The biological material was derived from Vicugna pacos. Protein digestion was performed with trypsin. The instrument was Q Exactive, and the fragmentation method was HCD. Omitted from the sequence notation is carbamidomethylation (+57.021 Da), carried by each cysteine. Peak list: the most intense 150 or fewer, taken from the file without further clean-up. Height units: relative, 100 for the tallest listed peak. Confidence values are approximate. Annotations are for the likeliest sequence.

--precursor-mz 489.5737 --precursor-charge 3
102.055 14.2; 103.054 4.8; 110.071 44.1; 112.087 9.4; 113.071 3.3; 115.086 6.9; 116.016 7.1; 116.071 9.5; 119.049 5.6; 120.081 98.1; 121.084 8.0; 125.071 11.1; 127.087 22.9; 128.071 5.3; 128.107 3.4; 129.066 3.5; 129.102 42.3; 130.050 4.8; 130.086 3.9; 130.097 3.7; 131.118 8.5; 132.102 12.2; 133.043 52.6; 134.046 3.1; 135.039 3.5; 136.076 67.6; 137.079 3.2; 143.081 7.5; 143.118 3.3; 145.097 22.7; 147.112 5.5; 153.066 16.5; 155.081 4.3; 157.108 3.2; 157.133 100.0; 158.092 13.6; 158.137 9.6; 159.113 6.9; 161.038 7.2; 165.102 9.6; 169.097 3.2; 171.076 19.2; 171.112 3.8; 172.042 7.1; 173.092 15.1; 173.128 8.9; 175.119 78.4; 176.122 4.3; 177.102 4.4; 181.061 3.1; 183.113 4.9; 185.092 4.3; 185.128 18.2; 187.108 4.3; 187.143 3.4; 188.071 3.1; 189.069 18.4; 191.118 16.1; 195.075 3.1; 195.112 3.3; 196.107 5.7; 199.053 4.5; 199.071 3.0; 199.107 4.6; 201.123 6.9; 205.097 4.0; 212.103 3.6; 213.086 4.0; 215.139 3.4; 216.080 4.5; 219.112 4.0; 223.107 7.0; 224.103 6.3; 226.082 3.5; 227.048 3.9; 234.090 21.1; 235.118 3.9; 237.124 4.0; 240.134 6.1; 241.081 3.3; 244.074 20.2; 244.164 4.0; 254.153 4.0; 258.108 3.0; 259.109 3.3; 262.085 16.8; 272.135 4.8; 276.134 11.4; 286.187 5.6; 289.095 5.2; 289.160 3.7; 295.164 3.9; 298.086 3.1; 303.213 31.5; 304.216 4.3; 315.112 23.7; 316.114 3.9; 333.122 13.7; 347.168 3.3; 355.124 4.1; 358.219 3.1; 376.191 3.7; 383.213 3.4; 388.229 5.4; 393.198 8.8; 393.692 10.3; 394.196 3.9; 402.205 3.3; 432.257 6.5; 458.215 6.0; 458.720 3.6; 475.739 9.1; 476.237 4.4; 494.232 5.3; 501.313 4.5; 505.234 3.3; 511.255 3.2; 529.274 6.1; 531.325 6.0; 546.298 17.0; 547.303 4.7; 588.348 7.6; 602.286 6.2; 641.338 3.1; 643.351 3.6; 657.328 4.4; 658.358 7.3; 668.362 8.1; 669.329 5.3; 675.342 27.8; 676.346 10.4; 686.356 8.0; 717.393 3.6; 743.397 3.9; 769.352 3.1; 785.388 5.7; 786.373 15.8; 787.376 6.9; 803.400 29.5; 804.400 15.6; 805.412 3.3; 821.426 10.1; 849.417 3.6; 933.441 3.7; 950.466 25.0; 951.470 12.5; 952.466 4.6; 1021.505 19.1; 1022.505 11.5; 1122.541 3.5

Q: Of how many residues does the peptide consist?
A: Its length is 12 residues.

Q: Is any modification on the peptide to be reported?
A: No, there is none to report.

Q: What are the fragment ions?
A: imm(E) = 102.055, imm(R-NH3) = 112.087, imm(F) = 120.081, imm(F) isotope = 121.084, imm(C(cam)) = 133.043, imm(C(cam)) isotope = 134.046, y1-H2O = 157.108, a2 = 157.133, y1-NH3 = 158.092, a2 isotope = 158.137, y1 = 175.119, y1 isotope = 176.122, b2 = 185.128, y2-NH3 = 286.187, y2 = 303.213, y2 isotope = 304.216, CTA-H2O internal = 315.112, CTA-H2O internal isotope = 316.114, CTA internal = 333.122, y6-H2O++ = 393.198, y6-NH3++ = 393.692, y6-NH3++ isotope = 394.196, y6++ = 402.205, y3 = 432.257, y7++ = 475.739, y7++ isotope = 476.237, y8++ = 511.255, y4-NH3 = 529.274, y4 = 546.298, y4 isotope = 547.303, y5-H2O = 657.328, y5 = 675.342, y5 isotope = 676.346, y6-H2O = 785.388, y6-NH3 = 786.373, y6-NH3 isotope = 787.376, y6 = 803.400, y6 isotope = 804.400, y7-NH3 = 933.441, y7 = 950.466, y7 isotope = 951.470, y7 2nd isotope = 952.466, y8 = 1021.505, y8 isotope = 1022.505

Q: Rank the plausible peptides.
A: ALCTAFQENEKR (prob. 0.99)